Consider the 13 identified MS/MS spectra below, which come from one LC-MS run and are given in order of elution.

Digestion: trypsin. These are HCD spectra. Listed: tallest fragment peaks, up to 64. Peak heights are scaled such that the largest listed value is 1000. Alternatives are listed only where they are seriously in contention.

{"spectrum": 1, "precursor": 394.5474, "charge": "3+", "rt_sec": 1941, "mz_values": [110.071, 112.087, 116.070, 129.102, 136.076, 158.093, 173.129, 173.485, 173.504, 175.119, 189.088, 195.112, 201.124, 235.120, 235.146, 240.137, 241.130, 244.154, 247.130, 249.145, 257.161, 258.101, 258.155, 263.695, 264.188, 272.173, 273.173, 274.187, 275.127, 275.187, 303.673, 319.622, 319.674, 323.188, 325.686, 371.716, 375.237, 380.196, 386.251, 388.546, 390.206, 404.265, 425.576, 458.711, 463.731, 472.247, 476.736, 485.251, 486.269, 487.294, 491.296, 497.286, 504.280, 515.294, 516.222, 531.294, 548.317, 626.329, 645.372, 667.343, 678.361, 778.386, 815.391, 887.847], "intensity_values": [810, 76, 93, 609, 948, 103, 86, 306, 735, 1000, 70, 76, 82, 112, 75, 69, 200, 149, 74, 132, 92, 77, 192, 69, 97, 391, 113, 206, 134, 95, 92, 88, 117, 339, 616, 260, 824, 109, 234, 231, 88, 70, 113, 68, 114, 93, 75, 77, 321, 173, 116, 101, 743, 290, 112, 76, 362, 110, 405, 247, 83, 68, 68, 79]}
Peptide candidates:
- TRKEYETVR	high, 99%
Molecular formula: C50H84N16O17; Residues the ladder does not order: T1-R2
Explained peaks:
* 112.087 = imm(R-17)
* 136.076 = imm(Y)
* 158.093 = y1-17
* 173.129 = internal-TV-28
* 175.119 = y1
* 201.124 = internal-TV
* 241.130 = b2-17
* 249.145 = b4-18^2+
* 257.161 = y2-17
* 258.155 = b2
* 274.187 = y2
* 375.237 = y3
* 386.251 = b3
* 388.546 = parent-18^3+
* 486.269 = y4-18
* 497.286 = b4-18
* 504.280 = y4
* 515.294 = b4
* 667.343 = y5
* 678.361 = b5
* 778.386 = y6-18

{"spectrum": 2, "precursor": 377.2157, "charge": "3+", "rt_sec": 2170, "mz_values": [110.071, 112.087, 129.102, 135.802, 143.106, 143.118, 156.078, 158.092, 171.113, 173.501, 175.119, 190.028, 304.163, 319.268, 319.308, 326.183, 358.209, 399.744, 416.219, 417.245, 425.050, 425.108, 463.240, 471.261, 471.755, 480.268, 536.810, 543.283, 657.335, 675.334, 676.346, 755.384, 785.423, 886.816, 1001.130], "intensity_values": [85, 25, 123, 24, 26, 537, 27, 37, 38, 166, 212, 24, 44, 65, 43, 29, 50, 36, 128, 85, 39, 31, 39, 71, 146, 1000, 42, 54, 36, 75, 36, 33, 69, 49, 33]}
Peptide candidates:
- GIKREEIER	high, 98%
Molecular formula: C47H84N16O16; Residues the ladder does not order: none
Explained peaks:
* 112.087 = imm(R-17)
* 143.118 = a2
* 158.092 = y1-17
* 171.113 = b2
* 175.119 = y1
* 304.163 = y2
* 358.209 = y8^3+
* 416.219 = y6^2+
* 417.245 = y3
* 471.261 = y7-18^2+
* 471.755 = y7-17^2+
* 480.268 = y7^2+
* 536.810 = y8^2+
* 675.334 = y5

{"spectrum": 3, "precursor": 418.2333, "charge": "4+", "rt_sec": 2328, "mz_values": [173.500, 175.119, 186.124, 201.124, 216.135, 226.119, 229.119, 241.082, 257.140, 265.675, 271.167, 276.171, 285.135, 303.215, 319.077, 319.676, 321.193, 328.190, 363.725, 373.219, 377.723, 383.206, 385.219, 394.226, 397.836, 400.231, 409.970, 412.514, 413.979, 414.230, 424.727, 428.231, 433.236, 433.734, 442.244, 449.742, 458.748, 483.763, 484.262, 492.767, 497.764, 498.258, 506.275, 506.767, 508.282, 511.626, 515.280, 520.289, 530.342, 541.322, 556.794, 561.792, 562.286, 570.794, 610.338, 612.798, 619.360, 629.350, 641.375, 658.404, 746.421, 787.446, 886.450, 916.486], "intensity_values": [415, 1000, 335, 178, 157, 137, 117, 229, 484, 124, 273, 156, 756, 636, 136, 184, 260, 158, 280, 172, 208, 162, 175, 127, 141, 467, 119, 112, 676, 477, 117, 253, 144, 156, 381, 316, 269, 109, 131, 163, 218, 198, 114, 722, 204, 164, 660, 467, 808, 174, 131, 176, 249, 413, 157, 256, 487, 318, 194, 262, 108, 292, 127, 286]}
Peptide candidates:
- HFKKNVEEQLNKR	high, 99%
Molecular formula: C73H120N24O21; Residues the ladder does not order: L10-N11
Explained peaks:
* 175.119 = y1
* 201.124 = internal-VE-28
* 229.119 = internal-VE
* 257.140 = a2
* 265.675 = y4^2+
* 271.167 = b4^2+
* 276.171 = internal-FK
* 285.135 = b2
* 303.215 = y2
* 319.676 = b5-17^2+
* 321.193 = y5-17^2+
* 328.190 = b5^2+
* 377.723 = b6^2+
* 385.219 = y6-18^2+
* 394.226 = y6^2+
* 400.231 = y3-17
* 413.979 = parent-17^4+
* 414.230 = parent-17^4+ iso1
* 433.236 = b7-18^2+
* 433.734 = b7-17^2+
* 442.244 = b7^2+
* 449.742 = y7-18^2+
* 458.748 = y7^2+
* 497.764 = b8-18^2+
* 498.258 = b8-17^2+
* 506.767 = b8^2+
* 508.282 = y8^2+
* 511.626 = y12^3+
* 530.342 = y4
* 541.322 = b4
* 556.794 = y9-17^2+
* 561.792 = b9-18^2+
* 562.286 = b9-17^2+
* 570.794 = b9^2+
* 629.350 = y10^2+
* 641.375 = y5-17
* 658.404 = y5
* 787.446 = y6
* 916.486 = y7

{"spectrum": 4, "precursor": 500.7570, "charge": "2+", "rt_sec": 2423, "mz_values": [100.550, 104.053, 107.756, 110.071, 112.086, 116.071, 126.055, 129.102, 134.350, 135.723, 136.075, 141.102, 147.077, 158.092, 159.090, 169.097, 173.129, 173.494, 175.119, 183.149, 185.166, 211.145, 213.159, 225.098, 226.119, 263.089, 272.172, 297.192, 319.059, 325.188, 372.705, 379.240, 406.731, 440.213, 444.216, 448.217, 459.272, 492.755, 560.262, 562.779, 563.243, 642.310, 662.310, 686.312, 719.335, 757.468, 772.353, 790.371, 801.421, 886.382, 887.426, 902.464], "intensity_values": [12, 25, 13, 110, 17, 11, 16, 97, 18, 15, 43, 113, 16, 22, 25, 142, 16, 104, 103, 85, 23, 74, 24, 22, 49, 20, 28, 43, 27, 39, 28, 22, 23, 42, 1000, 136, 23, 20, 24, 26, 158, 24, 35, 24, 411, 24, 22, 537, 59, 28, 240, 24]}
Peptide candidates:
- IPAGVDTGDR	high, 98%
Molecular formula: C41H69N13O16; Residues the ladder does not order: T7-D9
Explained peaks:
* 112.086 = imm(R-17)
* 141.102 = internal-PA-28
* 158.092 = y1-17
* 169.097 = internal-PA
* 175.119 = y1
* 183.149 = a2
* 211.145 = b2
* 226.119 = internal-PAG
* 325.188 = internal-PAGV
* 440.213 = internal-PAGVD
* 444.216 = y9^2+
* 448.217 = y4
* 563.243 = y5
* 662.310 = y6
* 719.335 = y7
* 772.353 = y8-18
* 790.371 = y8
* 887.426 = y9

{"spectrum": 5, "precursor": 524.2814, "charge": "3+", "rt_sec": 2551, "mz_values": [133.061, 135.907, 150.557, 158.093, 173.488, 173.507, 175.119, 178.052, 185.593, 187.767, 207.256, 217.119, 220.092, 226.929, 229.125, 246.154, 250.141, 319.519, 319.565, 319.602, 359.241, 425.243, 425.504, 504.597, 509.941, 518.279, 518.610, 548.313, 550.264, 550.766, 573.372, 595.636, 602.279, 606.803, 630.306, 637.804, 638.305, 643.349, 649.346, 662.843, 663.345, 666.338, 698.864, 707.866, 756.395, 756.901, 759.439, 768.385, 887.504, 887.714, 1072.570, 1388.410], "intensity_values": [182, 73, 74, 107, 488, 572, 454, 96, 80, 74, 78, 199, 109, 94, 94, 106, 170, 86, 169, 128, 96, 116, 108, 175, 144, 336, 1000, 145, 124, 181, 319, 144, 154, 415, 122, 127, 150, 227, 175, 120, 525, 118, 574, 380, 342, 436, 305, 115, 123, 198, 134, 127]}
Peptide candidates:
- REGRPSEGETLIAR	high, 99%
Molecular formula: C64H111N23O23; Residues the ladder does not order: G3-R4, P5-E7, G8-E9
Explained peaks:
* 158.093 = y1-17
* 175.119 = y1
* 246.154 = y2
* 250.141 = b4^2+
* 359.241 = y3
* 518.279 = parent-18^3+
* 518.610 = parent-17^3+
* 550.264 = b10^2+
* 573.372 = y5
* 606.803 = b11^2+
* 643.349 = y12^2+
* 663.345 = b12^2+
* 666.338 = b6-17
* 698.864 = b13^2+
* 707.866 = y13^2+
* 759.439 = y7
* 1072.570 = y10

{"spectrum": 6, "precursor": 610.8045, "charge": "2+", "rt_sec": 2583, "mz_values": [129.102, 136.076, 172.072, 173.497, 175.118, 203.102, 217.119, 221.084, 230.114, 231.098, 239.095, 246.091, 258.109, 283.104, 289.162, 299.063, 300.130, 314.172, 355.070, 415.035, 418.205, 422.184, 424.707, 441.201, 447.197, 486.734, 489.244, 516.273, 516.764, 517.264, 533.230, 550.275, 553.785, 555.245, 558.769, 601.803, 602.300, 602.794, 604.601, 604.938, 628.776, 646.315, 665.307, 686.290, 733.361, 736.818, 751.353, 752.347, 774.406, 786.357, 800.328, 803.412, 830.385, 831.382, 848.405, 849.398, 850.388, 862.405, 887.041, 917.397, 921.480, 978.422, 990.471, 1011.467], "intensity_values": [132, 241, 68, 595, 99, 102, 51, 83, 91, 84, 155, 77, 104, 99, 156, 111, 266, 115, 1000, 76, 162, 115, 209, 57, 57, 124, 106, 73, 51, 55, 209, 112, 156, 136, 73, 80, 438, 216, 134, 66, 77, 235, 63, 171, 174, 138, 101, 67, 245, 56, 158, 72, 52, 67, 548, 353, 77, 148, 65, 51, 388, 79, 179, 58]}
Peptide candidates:
- NGQFKLDENR	high, 99%
Molecular formula: C51H81N17O18; Residues the ladder does not order: none
Explained peaks:
* 172.072 = b2
* 175.118 = y1
* 283.104 = b3-17
* 289.162 = y2
* 300.130 = b3
* 418.205 = y3
* 447.197 = b4
* 516.273 = y8-18^2+
* 516.764 = y8-17^2+
* 517.264 = y8-17^2+ iso1
* 533.230 = y4
* 553.785 = y9^2+
* 601.803 = parent-18^2+
* 646.315 = y5
* 774.406 = y6
* 803.412 = b7
* 921.480 = y7

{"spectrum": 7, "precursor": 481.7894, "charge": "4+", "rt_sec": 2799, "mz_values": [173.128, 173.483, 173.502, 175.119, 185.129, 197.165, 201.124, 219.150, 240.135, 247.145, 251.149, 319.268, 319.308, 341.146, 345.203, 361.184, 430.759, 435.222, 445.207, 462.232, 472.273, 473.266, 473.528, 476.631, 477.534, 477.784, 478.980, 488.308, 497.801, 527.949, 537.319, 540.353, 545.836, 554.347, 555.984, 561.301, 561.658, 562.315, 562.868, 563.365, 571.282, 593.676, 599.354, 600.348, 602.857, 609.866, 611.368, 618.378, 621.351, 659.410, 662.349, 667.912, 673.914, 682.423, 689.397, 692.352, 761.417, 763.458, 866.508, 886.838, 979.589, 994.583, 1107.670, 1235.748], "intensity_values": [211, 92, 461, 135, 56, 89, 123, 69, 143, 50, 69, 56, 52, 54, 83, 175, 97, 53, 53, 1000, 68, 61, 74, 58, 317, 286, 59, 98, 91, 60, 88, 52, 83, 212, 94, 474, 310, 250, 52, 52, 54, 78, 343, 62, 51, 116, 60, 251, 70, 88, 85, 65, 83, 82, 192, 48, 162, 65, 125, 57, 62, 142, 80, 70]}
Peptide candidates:
- KIKLRPEELQKVTGER	high, 98%
Molecular formula: C84H150N26O25; Residues the ladder does not order: K3-E8, G14-E15
Explained peaks:
* 173.128 = internal-VT-28
* 175.119 = y1
* 201.124 = internal-VT
* 345.203 = y6^2+
* 361.184 = y3
* 445.207 = y4-17
* 462.232 = y4
* 477.534 = parent-17^4+
* 477.784 = parent-17^4+ iso1
* 488.308 = b12^3+
* 497.801 = b8^2+
* 545.836 = b9-17^2+
* 554.347 = b9^2+
* 561.301 = y5
* 561.658 = y14^3+
* 599.354 = y15^3+
* 609.866 = b10-17^2+
* 618.378 = b10^2+
* 673.914 = b11-17^2+
* 682.423 = b11^2+
* 689.397 = y6
* 866.508 = b15-18^2+
* 1235.748 = b10

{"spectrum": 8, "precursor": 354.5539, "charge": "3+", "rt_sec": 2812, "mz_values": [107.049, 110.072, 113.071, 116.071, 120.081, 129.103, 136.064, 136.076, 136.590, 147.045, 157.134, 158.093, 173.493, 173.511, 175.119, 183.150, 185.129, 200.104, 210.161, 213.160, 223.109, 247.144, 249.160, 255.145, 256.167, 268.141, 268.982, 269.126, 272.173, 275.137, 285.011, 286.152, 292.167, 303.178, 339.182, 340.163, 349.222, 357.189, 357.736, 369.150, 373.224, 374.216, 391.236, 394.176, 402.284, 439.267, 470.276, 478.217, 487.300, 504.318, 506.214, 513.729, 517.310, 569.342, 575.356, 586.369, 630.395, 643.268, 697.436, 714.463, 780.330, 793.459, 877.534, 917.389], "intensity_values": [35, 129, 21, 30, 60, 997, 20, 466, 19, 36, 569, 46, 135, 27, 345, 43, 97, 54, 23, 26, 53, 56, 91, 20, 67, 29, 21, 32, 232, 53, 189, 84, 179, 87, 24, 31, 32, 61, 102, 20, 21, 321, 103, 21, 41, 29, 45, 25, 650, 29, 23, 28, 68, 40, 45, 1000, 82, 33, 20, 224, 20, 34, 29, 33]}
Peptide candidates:
- ALYKVLAQR	high, 99%
Molecular formula: C49H84N14O12; Residues the ladder does not order: A1-L2
Explained peaks:
* 136.076 = imm(Y)
* 157.134 = a2
* 158.093 = y1-17
* 175.119 = y1
* 185.129 = b2
* 200.104 = internal-AQ
* 213.160 = internal-VL
* 286.152 = y2-17
* 292.167 = internal-YK
* 303.178 = y2
* 349.222 = y6-17^2+
* 357.189 = y3-17
* 357.736 = y6^2+
* 374.216 = y3
* 391.236 = internal-YKV
* 439.267 = y7^2+
* 470.276 = y4-17
* 487.300 = y4
* 504.318 = internal-LYKV
* 569.342 = y5-17
* 575.356 = b5
* 586.369 = y5
* 697.436 = y6-17
* 714.463 = y6
* 877.534 = y7

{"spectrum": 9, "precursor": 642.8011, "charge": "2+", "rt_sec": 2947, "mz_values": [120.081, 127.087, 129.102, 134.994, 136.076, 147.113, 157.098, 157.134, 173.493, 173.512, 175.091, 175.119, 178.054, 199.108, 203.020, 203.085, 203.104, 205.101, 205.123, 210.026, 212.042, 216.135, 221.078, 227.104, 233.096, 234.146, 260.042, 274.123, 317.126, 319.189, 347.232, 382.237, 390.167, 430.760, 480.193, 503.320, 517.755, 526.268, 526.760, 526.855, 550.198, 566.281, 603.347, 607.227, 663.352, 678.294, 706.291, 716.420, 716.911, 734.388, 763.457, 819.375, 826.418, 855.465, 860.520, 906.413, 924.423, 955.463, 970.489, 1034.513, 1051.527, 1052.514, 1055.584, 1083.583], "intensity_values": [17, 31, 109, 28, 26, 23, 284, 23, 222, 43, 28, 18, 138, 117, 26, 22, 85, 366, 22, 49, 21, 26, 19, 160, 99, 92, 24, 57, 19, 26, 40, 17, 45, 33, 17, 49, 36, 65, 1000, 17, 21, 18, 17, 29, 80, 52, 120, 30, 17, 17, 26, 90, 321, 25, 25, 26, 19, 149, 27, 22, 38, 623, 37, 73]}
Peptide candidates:
- TMPEYC[Carbamidomethyl]GVISK	high, 99%
Molecular formula: C55H89N13O18S2; Residues the ladder does not order: T1-M2, G7-V8
Explained peaks:
* 129.102 = y1-18
* 136.076 = imm(Y)
* 147.113 = y1
* 157.098 = internal-GV
* 199.108 = internal-PE-28
* 205.101 = a2
* 216.135 = y2-18
* 227.104 = internal-PE
* 233.096 = b2
* 234.146 = y2
* 347.232 = y3
* 390.167 = internal-PEY
* 480.193 = internal-YC[Carbamidomethyl]GV
* 503.320 = y5
* 517.755 = y9-18^2+
* 526.760 = y9^2+
* 550.198 = internal-PEYC[Carbamidomethyl]
* 663.352 = y6
* 706.291 = internal-PEYC[Carbamidomethyl]GV
* 826.418 = y7
* 955.463 = y8
* 1034.513 = y9-18
* 1052.514 = y9

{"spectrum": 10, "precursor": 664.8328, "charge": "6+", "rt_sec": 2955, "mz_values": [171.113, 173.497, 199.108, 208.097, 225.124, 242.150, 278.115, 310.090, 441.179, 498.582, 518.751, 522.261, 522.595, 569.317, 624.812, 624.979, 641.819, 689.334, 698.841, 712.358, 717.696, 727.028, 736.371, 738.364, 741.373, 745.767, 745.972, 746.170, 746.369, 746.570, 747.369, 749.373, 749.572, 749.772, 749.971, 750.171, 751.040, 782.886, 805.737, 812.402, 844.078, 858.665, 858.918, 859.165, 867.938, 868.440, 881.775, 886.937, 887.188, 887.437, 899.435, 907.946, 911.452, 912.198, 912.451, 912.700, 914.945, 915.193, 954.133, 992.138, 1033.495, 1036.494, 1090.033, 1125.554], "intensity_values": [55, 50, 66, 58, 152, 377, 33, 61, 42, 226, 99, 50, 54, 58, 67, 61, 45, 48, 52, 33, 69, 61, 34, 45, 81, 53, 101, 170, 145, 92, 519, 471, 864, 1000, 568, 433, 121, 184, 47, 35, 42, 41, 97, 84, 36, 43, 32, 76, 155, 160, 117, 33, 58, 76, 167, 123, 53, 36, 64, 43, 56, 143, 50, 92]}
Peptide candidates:
- LQPTINTNKDSEIDAHKQESGIAPNFVHSQDGSHLR	fairly high, 90%
Molecular formula: C169H267N53O59; Residues the ladder does not order: L1-Q2, P3-K9, D10-E12, A15-H16, K17-E19, G21-I22, F26-V27, Q30-D31, G32-R36
Explained peaks:
* 225.124 = b2-17
* 242.150 = b2
* 498.582 = y13^3+
* 518.751 = y9^2+
* 522.261 = y14^3+
* 522.595 = y14^3+ iso1
* 569.317 = y5
* 641.819 = y11^2+
* 698.841 = y12^2+
* 736.371 = y20^3+
* 738.364 = y13-18^2+
* 747.369 = y13^2+
* 782.886 = y14^2+
* 805.737 = y22^3+
* 812.402 = y7
* 844.078 = y23^3+
* 867.938 = y16^2+
* 868.440 = y16^2+ iso1
* 881.775 = y24^3+
* 899.435 = y8
* 911.452 = y17^2+
* 992.138 = y27^3+
* 1036.494 = y9
* 1125.554 = b20^2+

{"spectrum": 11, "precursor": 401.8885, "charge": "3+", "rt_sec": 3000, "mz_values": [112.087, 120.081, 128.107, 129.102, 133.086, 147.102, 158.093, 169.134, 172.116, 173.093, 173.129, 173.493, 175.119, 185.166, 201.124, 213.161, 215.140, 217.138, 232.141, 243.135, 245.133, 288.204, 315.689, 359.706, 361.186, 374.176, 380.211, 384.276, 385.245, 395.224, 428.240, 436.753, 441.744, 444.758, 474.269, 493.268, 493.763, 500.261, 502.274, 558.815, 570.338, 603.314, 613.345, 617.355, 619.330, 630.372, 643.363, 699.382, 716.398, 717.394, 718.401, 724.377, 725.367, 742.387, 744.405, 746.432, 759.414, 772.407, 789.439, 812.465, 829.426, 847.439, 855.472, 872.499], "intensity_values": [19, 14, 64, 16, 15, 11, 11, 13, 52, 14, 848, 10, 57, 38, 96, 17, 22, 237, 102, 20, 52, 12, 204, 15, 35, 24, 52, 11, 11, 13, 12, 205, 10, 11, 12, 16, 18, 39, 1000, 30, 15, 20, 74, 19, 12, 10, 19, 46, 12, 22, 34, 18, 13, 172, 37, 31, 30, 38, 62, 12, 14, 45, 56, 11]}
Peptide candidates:
- SIMIEIREGR	high, 99%
Molecular formula: C50H90N16O16S; Residues the ladder does not order: I6-R7
Explained peaks:
* 112.087 = imm(R-17)
* 158.093 = y1-17
* 173.129 = a2
* 175.119 = y1
* 201.124 = b2
* 215.140 = internal-IE-28
* 217.138 = internal-IM-28
* 232.141 = y2
* 243.135 = internal-IE
* 245.133 = internal-IM
* 315.689 = y5^2+
* 361.186 = y3
* 374.176 = internal-MIE
* 380.211 = y6^2+
* 428.240 = y7-17^2+
* 436.753 = y7^2+
* 493.268 = y8-18^2+
* 493.763 = y8-17^2+
* 500.261 = y4-17
* 502.274 = y8^2+
* 558.815 = y9^2+
* 613.345 = y5-17
* 630.372 = y5
* 742.387 = y6-17
* 759.414 = y6
* 855.472 = y7-17
* 872.499 = y7

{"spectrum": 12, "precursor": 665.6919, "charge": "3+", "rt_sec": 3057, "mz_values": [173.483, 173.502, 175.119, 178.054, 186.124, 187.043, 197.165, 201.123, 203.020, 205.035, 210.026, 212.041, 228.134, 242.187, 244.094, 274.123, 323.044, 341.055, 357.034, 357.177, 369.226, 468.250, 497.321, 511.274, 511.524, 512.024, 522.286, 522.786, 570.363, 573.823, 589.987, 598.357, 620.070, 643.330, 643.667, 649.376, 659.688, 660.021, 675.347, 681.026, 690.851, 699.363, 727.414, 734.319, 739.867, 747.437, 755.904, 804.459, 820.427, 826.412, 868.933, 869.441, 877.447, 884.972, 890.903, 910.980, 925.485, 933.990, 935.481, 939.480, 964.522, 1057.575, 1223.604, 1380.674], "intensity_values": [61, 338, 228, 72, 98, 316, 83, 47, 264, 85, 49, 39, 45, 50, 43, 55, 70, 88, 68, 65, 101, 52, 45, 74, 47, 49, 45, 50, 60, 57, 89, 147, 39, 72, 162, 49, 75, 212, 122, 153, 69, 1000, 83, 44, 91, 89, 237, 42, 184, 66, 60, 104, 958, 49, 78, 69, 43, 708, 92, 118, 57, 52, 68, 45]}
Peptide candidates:
- KLNEIPQENIQRELDR	fairly high, 90%
Molecular formula: C84H143N27O29; Residues the ladder does not order: P6-E8, N9-D15
Explained peaks:
* 175.119 = y1
* 228.134 = internal-LN
* 242.187 = b2
* 244.094 = internal-NE
* 357.177 = internal-LNE
* 468.250 = b4-17
* 522.286 = y8^2+
* 522.786 = y8^2+ iso1
* 570.363 = a5
* 598.357 = b5
* 659.688 = parent-18^3+
* 660.021 = parent-17^3+
* 690.851 = y11-17^2+
* 699.363 = y11^2+
* 755.904 = y12^2+
* 820.427 = y13^2+
* 868.933 = y14-17^2+
* 869.441 = y14-17^2+ iso1
* 877.447 = y14^2+
* 910.980 = b15^2+
* 925.485 = y15-17^2+
* 933.990 = y15^2+
* 935.481 = b8-17

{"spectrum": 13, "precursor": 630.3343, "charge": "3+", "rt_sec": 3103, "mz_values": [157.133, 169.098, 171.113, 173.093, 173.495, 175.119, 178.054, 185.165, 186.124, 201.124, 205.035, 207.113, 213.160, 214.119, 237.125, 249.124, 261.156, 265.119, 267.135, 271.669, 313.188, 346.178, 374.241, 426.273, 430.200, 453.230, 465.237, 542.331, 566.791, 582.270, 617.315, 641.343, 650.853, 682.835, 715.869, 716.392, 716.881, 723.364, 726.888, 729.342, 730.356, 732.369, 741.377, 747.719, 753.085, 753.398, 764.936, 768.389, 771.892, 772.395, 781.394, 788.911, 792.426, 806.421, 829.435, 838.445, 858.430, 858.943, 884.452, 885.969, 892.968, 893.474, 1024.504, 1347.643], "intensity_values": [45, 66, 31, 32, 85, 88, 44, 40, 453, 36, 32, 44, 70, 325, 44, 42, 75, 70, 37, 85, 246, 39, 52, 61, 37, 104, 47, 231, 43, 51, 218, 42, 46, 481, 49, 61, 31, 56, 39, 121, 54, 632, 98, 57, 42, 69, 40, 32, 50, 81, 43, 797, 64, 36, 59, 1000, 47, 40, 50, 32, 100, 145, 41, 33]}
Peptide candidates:
- NVVLVMTTNAGVRETER	fairly high, 90%
Molecular formula: C78H137N25O27S; Residues the ladder does not order: N1-V2, T8-E16
Explained peaks:
* 175.119 = y1
* 185.165 = internal-VL-28
* 186.124 = a2
* 213.160 = internal-VL
* 214.119 = b2
* 313.188 = b3
* 426.273 = b4
* 566.791 = y10^2+
* 617.315 = y11^2+
* 682.835 = y12^2+
* 723.364 = y13-18^2+
* 732.369 = y13^2+
* 772.395 = y6-17
* 788.911 = y14^2+
* 829.435 = y15-18^2+
* 838.445 = y15^2+
* 1347.643 = y12-17